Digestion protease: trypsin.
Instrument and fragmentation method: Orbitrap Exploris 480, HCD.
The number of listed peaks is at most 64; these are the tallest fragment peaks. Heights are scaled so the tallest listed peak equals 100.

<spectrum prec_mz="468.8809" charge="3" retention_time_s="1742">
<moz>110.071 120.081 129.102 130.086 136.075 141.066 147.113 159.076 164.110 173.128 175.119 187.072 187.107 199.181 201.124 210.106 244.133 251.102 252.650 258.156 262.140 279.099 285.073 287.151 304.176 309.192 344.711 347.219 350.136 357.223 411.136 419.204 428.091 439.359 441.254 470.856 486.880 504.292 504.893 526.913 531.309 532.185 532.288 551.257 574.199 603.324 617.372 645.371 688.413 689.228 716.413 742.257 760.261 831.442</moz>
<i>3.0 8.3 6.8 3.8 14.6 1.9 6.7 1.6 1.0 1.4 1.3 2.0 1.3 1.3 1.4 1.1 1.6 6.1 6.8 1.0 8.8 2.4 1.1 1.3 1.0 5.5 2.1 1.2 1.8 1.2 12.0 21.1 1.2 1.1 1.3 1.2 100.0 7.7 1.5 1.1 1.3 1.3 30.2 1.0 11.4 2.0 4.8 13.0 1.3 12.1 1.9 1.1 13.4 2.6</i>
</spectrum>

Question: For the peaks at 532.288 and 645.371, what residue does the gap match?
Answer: The gap comes to 113.083. The residue that fits is leucine or isoleucine (L/I), residue mass 113.084.

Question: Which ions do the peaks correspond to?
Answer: {"y1": 147.113, "y2": 262.140, "y3": 411.136, "y4": 574.199, "y5": 689.228, "y6": 760.261, "b2": 304.176, "b3": 419.204, "b3^2+": 210.106, "b4": 532.288, "b5": 645.371, "b6": 716.413, "b7": 831.442, "y1-H2O": 129.102, "y1-NH3": 130.086, "y6-H2O": 742.257, "b2-NH3": 287.151, "a4": 504.292, "a6": 688.413, "internal AD-CO": 159.076, "internal AD": 187.072, "internal DY-CO": 251.102, "internal DY": 279.099, "internal ADY": 350.136, "internal DYC(mmts)": 428.091, "immonium F": 120.081, "immonium Y": 136.075}

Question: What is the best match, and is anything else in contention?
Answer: {"FRDILADYC(mmts)DK": "confident"}

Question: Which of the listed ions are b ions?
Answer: b2, b3, b4, b5, b6 and b7.

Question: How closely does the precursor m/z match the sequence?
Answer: Using the theoretical m/z of 468.8811, one obtains an error of -0.3 ppm.

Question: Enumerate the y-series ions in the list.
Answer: y1, y2, y3, y4, y5 and y6.

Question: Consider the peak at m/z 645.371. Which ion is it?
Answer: That peak, m/z 645.371, is b5: the first 5 residues (FRDIL), charge 1+.